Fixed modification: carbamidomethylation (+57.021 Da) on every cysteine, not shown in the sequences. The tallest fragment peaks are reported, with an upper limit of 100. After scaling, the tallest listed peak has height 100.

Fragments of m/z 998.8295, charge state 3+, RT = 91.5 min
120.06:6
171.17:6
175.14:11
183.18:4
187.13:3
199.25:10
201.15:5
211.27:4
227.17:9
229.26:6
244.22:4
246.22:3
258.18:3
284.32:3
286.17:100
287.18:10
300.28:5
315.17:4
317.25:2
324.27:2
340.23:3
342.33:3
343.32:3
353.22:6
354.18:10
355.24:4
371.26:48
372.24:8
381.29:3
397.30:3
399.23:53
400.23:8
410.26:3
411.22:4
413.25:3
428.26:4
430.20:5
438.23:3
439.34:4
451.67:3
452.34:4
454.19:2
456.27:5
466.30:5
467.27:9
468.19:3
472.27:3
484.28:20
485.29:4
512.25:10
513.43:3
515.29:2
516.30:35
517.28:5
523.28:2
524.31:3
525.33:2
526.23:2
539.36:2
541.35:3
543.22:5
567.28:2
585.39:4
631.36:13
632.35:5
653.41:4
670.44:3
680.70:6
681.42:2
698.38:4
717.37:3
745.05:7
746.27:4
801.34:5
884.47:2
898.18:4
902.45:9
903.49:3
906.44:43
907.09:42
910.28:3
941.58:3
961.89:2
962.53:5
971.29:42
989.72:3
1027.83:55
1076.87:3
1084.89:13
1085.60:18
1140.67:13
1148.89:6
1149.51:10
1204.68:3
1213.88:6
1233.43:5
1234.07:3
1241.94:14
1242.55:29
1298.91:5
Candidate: LGDLIGEQDIEPLLQAANSDRDDAQAAR (confidence 99%)
Mods: none; Elemental formula: C124H204N38O48; Theoretical neutral mass: 2993.4690 Da; Mass error: -0.8 ppm; Matched intensity: 59%; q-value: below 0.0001; Precursor neutral mass: 2993.467 Da; Residues whose order the peaks leave open: L1-G2, G6-E7, P12-D20, R21-D22, A24-Q25
Fragment ions: 175.14 [y1]; 246.22 [y2]; 317.25 [y3]; 516.30 [y5]; 631.36 [y6]; 902.45 [y8]; 906.44 [y17++]; 971.29 [y18++]; 1027.83 [y19++]; 1084.89 [y20++]; 1149.51 [y21++]; 1242.55 [y23++]; 171.17 [b2]; 286.17 [b3]; 399.23 [b4]; 512.25 [b5]; 698.38 [b7]; 941.58 [b9]; 428.26 [y4-NH3]; 884.47 [y8-H2O]; 258.18 [a3]; 371.26 [a4]; 484.28 [a5]; 400.23 [b4 M+1]; 513.43 [b5 M+1]; 517.28 [y5 M+1]; 632.35 [y6 M+1]; 903.49 [y8 M+1]

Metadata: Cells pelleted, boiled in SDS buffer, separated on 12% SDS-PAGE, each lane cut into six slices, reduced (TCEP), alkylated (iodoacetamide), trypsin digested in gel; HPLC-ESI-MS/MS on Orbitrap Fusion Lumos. Proteins were subjected to digestion with trypsin. The mass spectrometer was Orbitrap Fusion Lumos. The fragment scans are low resolution (about ±0.5 m/z).